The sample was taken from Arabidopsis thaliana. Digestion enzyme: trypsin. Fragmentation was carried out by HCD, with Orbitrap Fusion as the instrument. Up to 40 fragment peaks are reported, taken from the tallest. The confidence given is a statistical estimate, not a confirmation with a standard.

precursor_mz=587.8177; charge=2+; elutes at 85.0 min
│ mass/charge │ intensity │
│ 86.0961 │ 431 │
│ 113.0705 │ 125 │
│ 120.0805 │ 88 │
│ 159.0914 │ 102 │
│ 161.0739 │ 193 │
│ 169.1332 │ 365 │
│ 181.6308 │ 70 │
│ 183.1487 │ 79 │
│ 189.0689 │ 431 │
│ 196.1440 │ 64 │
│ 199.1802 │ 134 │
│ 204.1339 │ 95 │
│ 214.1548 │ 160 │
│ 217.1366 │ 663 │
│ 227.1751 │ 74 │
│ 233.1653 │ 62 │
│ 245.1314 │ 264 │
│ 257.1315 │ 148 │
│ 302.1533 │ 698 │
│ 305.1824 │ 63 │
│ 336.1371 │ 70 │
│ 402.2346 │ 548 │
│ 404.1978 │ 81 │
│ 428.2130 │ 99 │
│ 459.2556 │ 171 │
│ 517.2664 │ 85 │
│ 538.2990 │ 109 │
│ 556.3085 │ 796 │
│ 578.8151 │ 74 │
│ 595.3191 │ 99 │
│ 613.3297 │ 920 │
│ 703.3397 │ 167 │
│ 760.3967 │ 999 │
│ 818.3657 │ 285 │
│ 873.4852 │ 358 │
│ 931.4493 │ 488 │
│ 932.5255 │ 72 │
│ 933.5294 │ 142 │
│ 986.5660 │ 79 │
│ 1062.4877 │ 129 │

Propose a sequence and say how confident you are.
GMLLFGPPGTGK
Estimated probability: 0.99

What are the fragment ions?
86.0961 Imm-L/I
120.0805 Imm-F
161.0739 a2
189.0689 b2
199.1802 LL-CO internal
204.1339 y2
227.1751 LL internal
302.1533 b3
305.1824 y3
459.2556 y5
538.2990 y6-H2O
556.3085 y6
578.8151 prec-H2O(2+)
595.3191 y7-H2O
613.3297 y7
760.3967 y8
873.4852 y9
986.5660 y10
Probably mixed in: IMLDWDPTGK, 2+, precursor 588.29. Ions: b2 245.1314, y4 402.2346, y6 703.3397, y7 818.3657, y8 931.4493, y9 1062.4877